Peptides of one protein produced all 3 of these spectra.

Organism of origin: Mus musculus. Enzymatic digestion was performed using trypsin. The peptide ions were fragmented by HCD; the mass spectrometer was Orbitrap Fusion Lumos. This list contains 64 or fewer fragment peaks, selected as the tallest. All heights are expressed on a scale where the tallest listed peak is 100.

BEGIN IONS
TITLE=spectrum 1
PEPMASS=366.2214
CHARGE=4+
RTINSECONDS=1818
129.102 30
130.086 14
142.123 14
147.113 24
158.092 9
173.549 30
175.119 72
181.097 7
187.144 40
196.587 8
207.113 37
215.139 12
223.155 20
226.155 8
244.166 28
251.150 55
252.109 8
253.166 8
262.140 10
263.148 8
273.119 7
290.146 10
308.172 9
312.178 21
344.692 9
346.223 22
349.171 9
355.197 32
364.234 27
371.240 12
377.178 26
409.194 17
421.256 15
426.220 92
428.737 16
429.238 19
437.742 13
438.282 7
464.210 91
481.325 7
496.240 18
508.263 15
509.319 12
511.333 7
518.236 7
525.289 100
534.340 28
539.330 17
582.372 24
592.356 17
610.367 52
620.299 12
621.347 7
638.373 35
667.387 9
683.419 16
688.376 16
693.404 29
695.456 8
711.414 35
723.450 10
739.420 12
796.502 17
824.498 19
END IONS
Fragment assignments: 175.12 -> y1, 312.18 -> y2, 426.22 -> y3, 525.29 -> y4, 263.15 -> y4++, 638.37 -> y5, 739.42 -> y6, 215.14 -> b2, 723.45 -> b7, 824.50 -> b8, 158.09 -> y1-NH3, 409.19 -> y3-NH3, 508.26 -> y4-NH3, 621.35 -> y5-NH3, 187.14 -> a2, 695.46 -> a7, 796.50 -> a8, 371.24 -> int. TIR, 438.28 -> int. IRPA
Top candidate: LTIRPAATLVNHR (99%)

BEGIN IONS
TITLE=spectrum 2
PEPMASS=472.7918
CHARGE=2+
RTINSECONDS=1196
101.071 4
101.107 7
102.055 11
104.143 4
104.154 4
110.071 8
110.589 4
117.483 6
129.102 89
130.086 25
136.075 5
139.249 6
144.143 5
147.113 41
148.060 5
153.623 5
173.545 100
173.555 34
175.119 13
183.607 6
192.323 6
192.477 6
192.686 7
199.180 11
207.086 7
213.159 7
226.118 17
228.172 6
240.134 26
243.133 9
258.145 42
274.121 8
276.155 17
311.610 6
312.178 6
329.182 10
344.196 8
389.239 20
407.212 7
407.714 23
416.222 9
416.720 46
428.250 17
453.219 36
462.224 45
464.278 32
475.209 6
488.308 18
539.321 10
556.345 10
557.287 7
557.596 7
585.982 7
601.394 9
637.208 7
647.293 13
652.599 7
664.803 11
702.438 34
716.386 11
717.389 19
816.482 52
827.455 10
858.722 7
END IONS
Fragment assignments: 147.11 -> y1, 276.16 -> y2, 389.24 -> y3, 488.31 -> y4, 601.39 -> y5, 702.44 -> y6, 816.48 -> y7, 344.20 -> b3, 556.35 -> b5, 129.10 -> y1-H2O, 130.09 -> y1-NH3, 258.15 -> y2-H2O, 226.12 -> b2-NH3, 539.32 -> b5-NH3, 101.11 -> a1, 464.28 -> parent-NH3++, 329.18 -> int. NTL, 428.25 -> int. NTLV, 102.06 -> immonium E
Top candidate: KNTLVLEK (99%)

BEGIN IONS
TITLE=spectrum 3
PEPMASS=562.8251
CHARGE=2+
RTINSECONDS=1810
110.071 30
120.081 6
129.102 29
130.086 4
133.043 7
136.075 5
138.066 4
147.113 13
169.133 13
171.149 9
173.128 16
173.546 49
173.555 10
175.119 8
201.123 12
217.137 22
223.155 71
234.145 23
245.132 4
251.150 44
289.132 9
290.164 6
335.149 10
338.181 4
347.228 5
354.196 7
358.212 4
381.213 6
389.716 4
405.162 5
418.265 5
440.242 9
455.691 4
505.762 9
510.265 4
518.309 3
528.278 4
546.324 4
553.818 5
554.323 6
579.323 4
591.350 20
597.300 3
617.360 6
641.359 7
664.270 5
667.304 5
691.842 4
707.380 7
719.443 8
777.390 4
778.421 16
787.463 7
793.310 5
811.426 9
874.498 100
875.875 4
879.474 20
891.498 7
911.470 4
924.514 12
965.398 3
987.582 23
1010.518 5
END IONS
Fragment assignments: 147.11 -> y1, 234.15 -> y2, 347.23 -> y3, 418.27 -> y4, 546.32 -> y5, 617.36 -> y6, 787.46 -> y8, 874.50 -> y9, 987.58 -> y10, 251.15 -> b2, 338.18 -> b3, 579.32 -> b6, 290.16 -> b6++, 707.38 -> b7, 354.20 -> b7++, 778.42 -> b8, 389.72 -> b8++, 891.50 -> b9, 129.10 -> y1-H2O, 130.09 -> y1-NH3, 223.16 -> a2, 553.82 -> parent-H2O++, 173.13 -> int. IS-CO, 201.12 -> int. IS, 110.07 -> immonium H, 554.32 -> parent-H2O++ 13C
Top candidate: HISGLAQALSK (99%)

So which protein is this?
Protein mono-ADP-ribosyltransferase PARP14 (Parp14, Q2EMV9).